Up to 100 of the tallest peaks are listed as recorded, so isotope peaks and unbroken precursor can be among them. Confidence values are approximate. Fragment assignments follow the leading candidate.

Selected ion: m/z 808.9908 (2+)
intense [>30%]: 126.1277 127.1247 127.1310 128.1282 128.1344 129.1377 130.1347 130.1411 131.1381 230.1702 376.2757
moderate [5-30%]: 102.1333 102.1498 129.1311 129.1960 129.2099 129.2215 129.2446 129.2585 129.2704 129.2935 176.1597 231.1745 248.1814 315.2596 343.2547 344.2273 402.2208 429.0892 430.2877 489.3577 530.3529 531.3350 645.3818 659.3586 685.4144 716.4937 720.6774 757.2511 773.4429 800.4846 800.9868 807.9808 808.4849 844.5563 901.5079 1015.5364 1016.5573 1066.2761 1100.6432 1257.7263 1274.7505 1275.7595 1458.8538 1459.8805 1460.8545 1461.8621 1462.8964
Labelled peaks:
- 376.28: y1
- 489.36: y2
- 716.49: y4
- 844.56: y5
- 1274.75: y9
- 343.25: b1
- 430.29: b2
- 531.34: b3
- 645.38: b4
- 773.44: b5
- 901.51: b6
- 1015.54: b7
- 1257.73: y9-NH3
- 315.26: a1
- 800.48: parent-NH3++
- 230.17: cleaved tag
- 126.13: tag reporter
- 127.12: tag reporter
- 127.13: tag reporter
- 128.13: tag reporter
- 128.13: tag reporter
- 129.13: tag reporter
- 129.14: tag reporter
- 130.13: tag reporter
- 130.14: tag reporter
- 131.14: tag reporter
- 231.17: cleaved tag isotope
- 800.99: parent-NH3++ isotope
- 1275.76: y9 isotope
Proposed peptides:
  (tmt)-LSTNQQNILK(tmt), near certain, 99%
Molecular formula: C65[13C]8H127N17[15N]2O21 | Monoisotopic mass: 1615.9663 Da | Precursor mass error: +0.5 ppm | Intensity explained: 76% | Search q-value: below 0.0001 | Protein match: Transmembrane protein 33 (Tmem33, Q9Z142) | Residues: 149-158 | Organism: Rattus norvegicus | Precursor neutral mass: 1615.967 Da

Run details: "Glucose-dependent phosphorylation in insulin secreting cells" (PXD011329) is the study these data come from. Sample organism: Rattus norvegicus. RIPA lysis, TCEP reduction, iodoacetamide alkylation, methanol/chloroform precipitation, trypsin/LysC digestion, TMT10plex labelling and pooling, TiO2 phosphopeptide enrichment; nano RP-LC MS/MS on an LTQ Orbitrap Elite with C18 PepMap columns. Cleaved with trypsin. The mass spectrometer used for acquisition was LTQ Orbitrap Elite.